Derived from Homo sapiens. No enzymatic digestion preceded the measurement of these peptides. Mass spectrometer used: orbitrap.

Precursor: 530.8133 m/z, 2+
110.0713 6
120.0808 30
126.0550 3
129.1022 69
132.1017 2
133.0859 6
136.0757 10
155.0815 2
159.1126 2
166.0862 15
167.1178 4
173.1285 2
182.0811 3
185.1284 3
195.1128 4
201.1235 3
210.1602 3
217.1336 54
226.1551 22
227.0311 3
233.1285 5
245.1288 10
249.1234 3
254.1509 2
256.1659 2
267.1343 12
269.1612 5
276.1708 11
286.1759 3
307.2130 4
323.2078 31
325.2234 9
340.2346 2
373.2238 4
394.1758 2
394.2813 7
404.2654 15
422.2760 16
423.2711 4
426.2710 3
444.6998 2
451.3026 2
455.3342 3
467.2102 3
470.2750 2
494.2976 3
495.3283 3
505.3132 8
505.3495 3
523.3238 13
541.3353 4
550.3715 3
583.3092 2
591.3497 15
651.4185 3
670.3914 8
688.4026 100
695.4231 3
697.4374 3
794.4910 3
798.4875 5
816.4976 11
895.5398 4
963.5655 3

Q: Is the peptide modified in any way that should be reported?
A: No, none.

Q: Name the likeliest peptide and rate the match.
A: PFKPPKVTF, probability 0.99

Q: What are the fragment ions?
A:
- 166.09: y(1)
- 267.13: y(2)
- 494.30: y(4)
- 591.35: y(5)
- 688.40: y(6)
- 816.50: y(7)
- 963.57: y(8)
- 245.13: b(2)
- 373.22: b(3)
- 470.28: b(4)
- 695.42: b(6)
- 794.49: b(7)
- 895.54: b(8)
- 249.12: y(2)-H2O
- 670.39: y(6)-H2O
- 798.49: y(7)-H2O
- 217.13: a(2)
- 167.12: internal-PP-CO
- 173.13: internal-VT-CO
- 195.11: internal-PP
- 201.12: internal-VT
- 226.16: internal-KP
- 276.17: internal-FK
- 323.21: internal-KPP
- 325.22: internal-PKV
- 422.28: internal-PPKV
- 426.27: internal-PKVT
- 451.30: internal-KPPK
- 523.32: internal-PPKVT
- 120.08: immonium F